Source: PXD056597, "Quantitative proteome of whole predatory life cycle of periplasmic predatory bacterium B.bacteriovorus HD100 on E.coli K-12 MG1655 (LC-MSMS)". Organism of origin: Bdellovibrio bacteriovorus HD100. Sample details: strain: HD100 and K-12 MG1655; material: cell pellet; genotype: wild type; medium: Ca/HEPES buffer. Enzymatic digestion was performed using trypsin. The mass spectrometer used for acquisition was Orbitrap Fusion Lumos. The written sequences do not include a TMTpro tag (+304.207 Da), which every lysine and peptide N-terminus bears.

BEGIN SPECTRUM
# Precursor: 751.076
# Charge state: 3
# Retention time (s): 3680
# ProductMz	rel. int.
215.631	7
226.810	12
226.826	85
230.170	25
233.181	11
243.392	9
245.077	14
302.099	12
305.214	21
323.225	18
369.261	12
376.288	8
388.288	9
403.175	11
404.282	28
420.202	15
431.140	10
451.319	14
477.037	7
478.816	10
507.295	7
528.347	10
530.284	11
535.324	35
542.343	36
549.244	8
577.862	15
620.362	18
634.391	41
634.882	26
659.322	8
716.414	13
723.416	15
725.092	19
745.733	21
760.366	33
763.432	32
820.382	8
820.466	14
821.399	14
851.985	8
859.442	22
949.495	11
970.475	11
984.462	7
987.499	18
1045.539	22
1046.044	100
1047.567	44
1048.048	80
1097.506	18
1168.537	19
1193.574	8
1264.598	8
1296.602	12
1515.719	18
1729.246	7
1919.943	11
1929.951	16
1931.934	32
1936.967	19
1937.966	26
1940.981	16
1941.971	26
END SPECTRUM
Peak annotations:
m/z 305.21: tag ion
m/z 369.26: b1^2
m/z 403.18: y3-NH3
m/z 420.20: y3
m/z 542.34: b4^2
m/z 549.24: y4
m/z 577.86: b5^2
m/z 634.88: b6^2
m/z 716.41: b7^2
m/z 851.99: b10^2
m/z 1097.51: y9
m/z 1168.54: y10
m/z 1296.60: y11
First choice: KAFQANYSALEMNR
Reliability: 50%
Other possibilities: KAFQANYSAIEMNR (50%)
Precursor neutral mass: 2250.206 Da
Looks chimeric with: VMVEGEDEAQVTEFAHR, charge 3, m/z 751.04; its peaks: y4 530.28, b2 535.32, b3 634.39, y5 659.32, b4 763.43, y7 859.44, b6 949.50, y8 987.50, b9 1264.60